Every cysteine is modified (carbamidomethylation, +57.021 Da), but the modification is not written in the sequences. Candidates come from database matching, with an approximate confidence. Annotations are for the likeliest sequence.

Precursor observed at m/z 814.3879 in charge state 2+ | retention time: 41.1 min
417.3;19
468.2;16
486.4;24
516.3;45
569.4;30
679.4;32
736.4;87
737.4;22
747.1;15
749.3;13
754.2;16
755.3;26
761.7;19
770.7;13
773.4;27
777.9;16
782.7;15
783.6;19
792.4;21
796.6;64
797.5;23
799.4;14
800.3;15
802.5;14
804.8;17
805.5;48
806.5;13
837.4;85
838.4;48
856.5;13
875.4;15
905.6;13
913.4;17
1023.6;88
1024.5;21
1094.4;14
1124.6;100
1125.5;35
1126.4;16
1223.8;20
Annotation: 417.3: y3; 516.3: y4; 679.4: y5; 736.4: y6; 837.4: y7; 1023.6: y8; 1124.6: y9; 1223.8: y10; 486.4: b5-H2O; 773.4: b7-H2O; 805.5: parent-H2O^2+; 737.4: y6 isotope; 838.4: y7 isotope; 1024.5: y8 isotope; 1125.5: y9 isotope
Top candidate: TESSVTWTGYVQNR
Probability correct: 99%
Elemental formula: C70H106N20O25
Theoretical neutral mass: 1626.7638 Da
Precursor error: -1.6 ppm
Share of listed intensity explained: 60%
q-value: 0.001
Peptide ends: one end was not made by the enzyme

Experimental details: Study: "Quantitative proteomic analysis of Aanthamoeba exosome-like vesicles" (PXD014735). Taxonomy: Acanthamoeba castellanii. Experimental condition: strain: ATCC 30010; material: extracellular vesicles from culture supernatant; medium: PYG medium (proteose peptone yeast extract glucose); extract: exosome-like vesicle protein, trypsin digest, desalted. Digestion was done with trypsin. Peptides were fragmented with CID and the spectra were recorded on LTQ Orbitrap. Fragment masses are of low resolution, good to about 0.5 m/z.